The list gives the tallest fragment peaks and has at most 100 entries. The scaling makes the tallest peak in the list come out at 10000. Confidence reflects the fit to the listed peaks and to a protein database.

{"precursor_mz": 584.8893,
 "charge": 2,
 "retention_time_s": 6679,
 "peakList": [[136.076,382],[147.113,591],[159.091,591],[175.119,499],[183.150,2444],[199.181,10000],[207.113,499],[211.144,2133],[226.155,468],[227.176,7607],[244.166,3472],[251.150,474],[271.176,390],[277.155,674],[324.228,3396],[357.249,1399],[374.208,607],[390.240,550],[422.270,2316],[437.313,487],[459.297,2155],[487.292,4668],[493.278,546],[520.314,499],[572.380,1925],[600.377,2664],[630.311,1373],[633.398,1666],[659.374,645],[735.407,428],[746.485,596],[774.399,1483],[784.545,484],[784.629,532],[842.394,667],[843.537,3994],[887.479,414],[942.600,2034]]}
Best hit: LIVPLLYLPK
P(correct): 0.99
Modified residues: none | Monoisotopic mass: 1167.7631 Da | Error: +0.8 ppm | Explained intensity: 79% | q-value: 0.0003 | Protein match: Protein Ycf2 (ycf2, A0A1S5RW63) | Protein positions: 236-245 | Protein's organism: Cajanus cajan | Neutral mass: 1167.764 Da | Residues whose order the peaks leave open: none
Peak assignments: 147.113 [y1]; 244.166 [y2]; 357.249 [y3]; 520.314 [y4]; 633.398 [y5]; 746.485 [y6]; 843.537 [y7]; 422.270 [y7++]; 942.600 [y8]; 227.176 [b2]; 226.155 [y2-H2O]; 199.181 [a2]; 183.150 [int. PL-CO]; 211.144 [int. PL]; 277.155 [int. LY]; 324.228 [int. PLL]; 374.208 [int. YLP]; 390.240 [int. LLY]; 487.292 [int. PLLY]; 600.377 [int. PLLYL]; 136.076 [imm(Y)]
Apparently also in the isolation window: HIEIIEMIDEELIR (3+, m/z 584.98): 175.119 [y1]; 251.150 [b2]; 493.278 [b4]; 659.374 [y5]; 735.407 [b6]; 774.399 [y6]; 887.479 [y7]

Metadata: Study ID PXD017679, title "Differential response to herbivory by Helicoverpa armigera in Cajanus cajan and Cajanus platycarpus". This one is from Cajanus cajan. Sample conditions: material: leaf. Digestion of the proteins employed trypsin. Instrument | Q Exactive HF.